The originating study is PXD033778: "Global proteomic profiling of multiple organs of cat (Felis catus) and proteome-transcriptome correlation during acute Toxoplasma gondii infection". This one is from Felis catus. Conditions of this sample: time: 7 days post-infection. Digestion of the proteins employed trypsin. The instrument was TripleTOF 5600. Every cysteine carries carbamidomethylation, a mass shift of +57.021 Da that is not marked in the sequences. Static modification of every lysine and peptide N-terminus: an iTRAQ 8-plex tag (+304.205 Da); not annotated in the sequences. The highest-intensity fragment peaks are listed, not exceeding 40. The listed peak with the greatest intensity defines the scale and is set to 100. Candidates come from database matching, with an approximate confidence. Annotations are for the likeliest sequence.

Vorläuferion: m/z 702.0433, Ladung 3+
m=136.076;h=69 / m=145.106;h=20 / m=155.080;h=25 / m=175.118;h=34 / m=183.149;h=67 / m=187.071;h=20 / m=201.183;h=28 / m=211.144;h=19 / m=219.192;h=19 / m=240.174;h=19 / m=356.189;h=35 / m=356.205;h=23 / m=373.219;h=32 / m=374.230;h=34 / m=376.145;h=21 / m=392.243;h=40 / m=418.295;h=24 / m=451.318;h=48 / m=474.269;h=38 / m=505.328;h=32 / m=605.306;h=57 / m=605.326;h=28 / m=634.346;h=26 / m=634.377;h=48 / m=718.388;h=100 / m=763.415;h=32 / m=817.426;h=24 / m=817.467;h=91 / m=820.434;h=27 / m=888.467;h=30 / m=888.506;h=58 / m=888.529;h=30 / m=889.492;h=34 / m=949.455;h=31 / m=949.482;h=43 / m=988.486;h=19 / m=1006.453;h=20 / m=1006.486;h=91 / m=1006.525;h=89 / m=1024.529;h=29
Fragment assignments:
mz,ion
175.12,y1 +R
373.22,y3 +PT
474.27,y4 +T
605.31,y5 +M
718.39,y6 +I
817.47,y7 +V
888.51,y8 +A
392.24,b1 +S
505.33,b2 +L
634.38,b3 +E
763.42,b4 +E
820.43,b5 +G
949.48,b6 +E
1006.49,b7 +G
356.19,y3-NH3
634.35,y12-NH3^2
988.49,b7-H2O
155.08,internal-GP
183.15,internal-PI-CO
187.07,internal-EG
211.14,internal-PI
Top candidate: SLEEGEGPIAVIMTPTR
How sure: 0.99
Modified residues: only the fixed ones
Formula: C84[13C]7H154N23[15N]O30S
Theoretical neutral mass: 2103.1189 Da
Share of listed intensity explained: 60%
Backbone bonds with an ion: 14 of 16
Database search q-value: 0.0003
Taxon: Felis catus
Neutral mass: 2103.108 Da
Order not fixed by the main ion series: P8-I9, P15-T16